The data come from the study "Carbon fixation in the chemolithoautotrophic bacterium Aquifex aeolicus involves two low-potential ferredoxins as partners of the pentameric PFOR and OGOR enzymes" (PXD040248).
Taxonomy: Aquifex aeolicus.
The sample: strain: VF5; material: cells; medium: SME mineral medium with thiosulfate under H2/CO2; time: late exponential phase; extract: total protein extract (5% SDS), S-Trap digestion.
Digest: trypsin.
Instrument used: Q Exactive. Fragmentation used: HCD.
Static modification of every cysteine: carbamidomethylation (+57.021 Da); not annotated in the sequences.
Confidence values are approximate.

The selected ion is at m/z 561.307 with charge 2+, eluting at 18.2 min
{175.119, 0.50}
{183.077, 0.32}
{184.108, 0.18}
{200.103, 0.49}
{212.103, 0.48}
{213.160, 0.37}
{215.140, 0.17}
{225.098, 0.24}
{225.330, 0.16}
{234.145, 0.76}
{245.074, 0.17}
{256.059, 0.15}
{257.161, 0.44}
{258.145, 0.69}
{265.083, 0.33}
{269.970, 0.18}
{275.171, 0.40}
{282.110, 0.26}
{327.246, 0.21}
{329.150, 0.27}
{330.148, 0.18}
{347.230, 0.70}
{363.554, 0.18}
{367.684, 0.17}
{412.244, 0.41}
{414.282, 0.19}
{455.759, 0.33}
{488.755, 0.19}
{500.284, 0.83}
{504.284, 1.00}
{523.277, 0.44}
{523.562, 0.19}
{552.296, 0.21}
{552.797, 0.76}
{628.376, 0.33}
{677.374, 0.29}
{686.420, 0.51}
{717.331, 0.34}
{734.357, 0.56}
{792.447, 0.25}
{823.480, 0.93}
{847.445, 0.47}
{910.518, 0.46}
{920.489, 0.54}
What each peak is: 184.108 -> a2, 212.103 -> b2, 225.098 -> int SH, 257.161 -> y2-H2O, 258.145 -> y2-NH3, 275.171 -> y2, 282.110 -> b3-NH3, 367.684 -> b7^2, 412.244 -> y7^2, 455.759 -> y8^2, 504.284 -> y9^2, 552.296 -> precursor-H2O^2, 552.797 -> precursor-NH3^2, 686.420 -> y6, 717.331 -> b7-NH3, 734.357 -> b7, 823.480 -> y7, 847.445 -> b8, 910.518 -> y8
First choice: NPSHNLAIQK [0.99]
PTMs: none | Molecular formula: C48H80N16O15 | Calculated monoisotopic mass: 1120.5989 Da | Backbone bonds with an ion: 6 of 9 | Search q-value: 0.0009 | Source protein: Uncharacterized protein aq_1277 (aq_1277, O67313) | Species: Aquifex aeolicus | Residues whose order the peaks leave open: N5-A7, Q9-K10